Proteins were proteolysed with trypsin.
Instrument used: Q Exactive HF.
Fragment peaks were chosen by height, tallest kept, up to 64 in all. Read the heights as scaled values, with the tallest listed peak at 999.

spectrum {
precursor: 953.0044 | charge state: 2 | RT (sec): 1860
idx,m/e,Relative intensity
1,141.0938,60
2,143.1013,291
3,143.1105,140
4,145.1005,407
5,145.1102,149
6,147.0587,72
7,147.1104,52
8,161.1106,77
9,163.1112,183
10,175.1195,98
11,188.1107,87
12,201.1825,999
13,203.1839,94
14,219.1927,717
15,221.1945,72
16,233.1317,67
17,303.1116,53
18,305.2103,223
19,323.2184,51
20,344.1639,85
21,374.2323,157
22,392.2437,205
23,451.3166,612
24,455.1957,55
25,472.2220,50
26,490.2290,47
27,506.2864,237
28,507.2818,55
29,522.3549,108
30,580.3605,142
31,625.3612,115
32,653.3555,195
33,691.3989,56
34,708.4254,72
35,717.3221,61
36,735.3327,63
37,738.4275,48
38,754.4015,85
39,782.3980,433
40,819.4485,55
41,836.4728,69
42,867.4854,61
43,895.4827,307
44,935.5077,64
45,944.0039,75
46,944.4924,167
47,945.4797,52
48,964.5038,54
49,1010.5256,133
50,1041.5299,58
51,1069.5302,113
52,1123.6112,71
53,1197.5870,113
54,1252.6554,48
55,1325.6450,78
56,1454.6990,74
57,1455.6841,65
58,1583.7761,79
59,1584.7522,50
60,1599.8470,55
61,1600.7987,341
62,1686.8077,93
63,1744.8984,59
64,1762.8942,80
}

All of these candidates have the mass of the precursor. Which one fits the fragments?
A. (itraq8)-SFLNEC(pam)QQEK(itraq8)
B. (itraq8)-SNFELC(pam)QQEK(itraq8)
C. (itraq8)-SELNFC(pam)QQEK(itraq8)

B, which is (itraq8)-SNFELC(pam)QQEK(itraq8). Count the b and y ions that match: 11 for A, 16 for B and 11 for C.

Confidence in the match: 0.90
Peak assignments:
451.3166  y(1)+
580.3605  y(2)+
708.4254  y(3)+
836.4728  y(4)+
1010.5256  y(5)+
1123.6112  y(6)+
1252.6554  y(7)+
392.2437  b(1)+
506.2864  b(2)+
653.3555  b(3)+
782.3980  b(4)+
895.4827  b(5)+
1069.5302  b(6)+
1197.5870  b(7)+
1325.6450  b(8)+
1454.6990  b(9)+
691.3989  y(3)-NH3+
819.4485  y(4)-NH3+
625.3612  a(3)+
754.4015  a(4)+
867.4854  a(5)+
1041.5299  a(6)+
944.0039  precursor-H2O++
944.4924  precursor-NH3++
305.2103  intact tag